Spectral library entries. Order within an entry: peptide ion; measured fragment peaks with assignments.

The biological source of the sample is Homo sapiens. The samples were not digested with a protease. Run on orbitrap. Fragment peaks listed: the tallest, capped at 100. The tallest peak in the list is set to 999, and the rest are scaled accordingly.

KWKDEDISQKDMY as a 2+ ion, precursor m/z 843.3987
120.998 <16>
129.103 <999>
136.076 <32> [Imm-Y]
139.086 <28>
146.459 <21>
159.092 <195> [Imm-W]
168.114 <17>
170.061 <60>
182.082 <53> [y1]
216.099 <85> [int. SQ]
219.081 <93> [int. DM-CO]
220.148 <58>
226.118 <35>
239.151 <30>
240.134 <95>
244.130 <63> [int. KD]
247.075 <76> [int. DM]
270.160 <112>
287.190 <18> [a2]
288.175 <15>
298.156 <338> [b2-NH3]
313.122 <75> [y2]
315.182 <223> [b2]
327.165 <24>
360.105 <37> [int. DED]
375.169 <38> [int. KDM]
441.215 <19>
443.276 <89> [b3]
459.220 <81> [int. SQKD]
488.195 <26>
538.233 <22> [y4-H2O]
540.297 <73> [b4-H2O]
556.247 <298> [y4]
558.306 <45> [b4]
572.301 <18>
590.262 <82>
601.283 <37>
629.828 <32> [b10^2]
666.298 <32> [y5-H2O]
667.277 <26> [y5-NH3]
669.339 <23> [b5-H2O]
678.827 <13> [b11-NH3^2]
703.342 <33>
714.863 <34>
744.371 <23>
753.358 <20>
771.339 <199> [y6]
779.344 <32> [y12^2]
787.367 <27>
802.372 <239> [b6]
816.371 <45>
834.893 <34> [precursor-NH3^2]
884.417 <104> [y7]
897.449 <23> [b7-H2O]
915.461 <302> [b7]
931.411 <37>
944.474 <28>
999.454 <29> [y8]
1002.482 <110> [b8]
1019.501 <30>
1041.481 <34>
1059.499 <47>
1062.453 <45>
1112.542 <33> [b9-H2O]
1113.526 <27> [b9-NH3]
1128.487 <45> [y9]
1130.552 <326> [b9]
1190.541 <72>
1243.523 <164> [y10]
1245.574 <39>
1258.635 <33> [b10]
1355.656 <226> [b11-H2O]
1371.617 <344> [y11]
1373.681 <552> [b11]
1504.719 <350> [b12]
1557.707 <60> [y12]
1685.790 <954> [precursor]
Chance of being right: 99%

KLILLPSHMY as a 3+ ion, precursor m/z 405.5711
84.080 <280> [Imm-K-NH3]
86.097 <999> [Imm-L/I]
88.040 <60>
102.055 <11>
104.053 <58> [Imm-M]
110.072 <347> [Imm-H]
119.049 <30>
120.081 <145>
129.102 <182>
133.061 <54>
136.076 <459> [Imm-Y]
138.067 <53>
147.044 <26>
165.055 <50>
171.077 <10>
182.082 <85> [y1]
189.087 <11>
193.109 <34>
195.087 <12>
197.165 <219>
199.181 <21> [int. LI-CO]
203.067 <32>
214.191 <29> [a2]
220.160 <16>
224.176 <17> [b2-H2O]
225.099 <91> [int. SH]
225.160 <13> [b2-NH3]
227.176 <68> [int. LI]
235.082 <15>
239.114 <59>
242.186 <28> [b2]
244.092 <11>
265.118 <39>
269.107 <70> [y4^2]
286.102 <47>
304.144 <101>
313.122 <19> [y2]
317.637 <50> [y5^2]
322.151 <184> [int. PSH]
327.275 <62> [a3]
329.149 <12>
337.260 <65> [b3-H2O]
338.130 <12> [int. SHM-H2O]
338.243 <24> [b3-NH3]
340.258 <16> [int. LIL]
350.145 <11>
355.271 <173> [b3]
356.138 <33> [int. SHM]
366.123 <18>
377.193 <31>
384.135 <81>
423.334 <11>
425.197 <34>
440.360 <110> [a4]
450.181 <120> [y3]
450.340 <69> [b4-H2O]
453.192 <111> [int. PSHM]
466.209 <16>
468.355 <601> [b4]
471.204 <18>
499.300 <158>
517.187 <49>
537.217 <55> [y4]
547.198 <17>
581.439 <32> [b5]
616.252 <19> [y5-H2O]
634.265 <243> [y5]
646.366 <106>
678.286 <17>
1214.700 <202> [precursor]
Chance of being right: 99%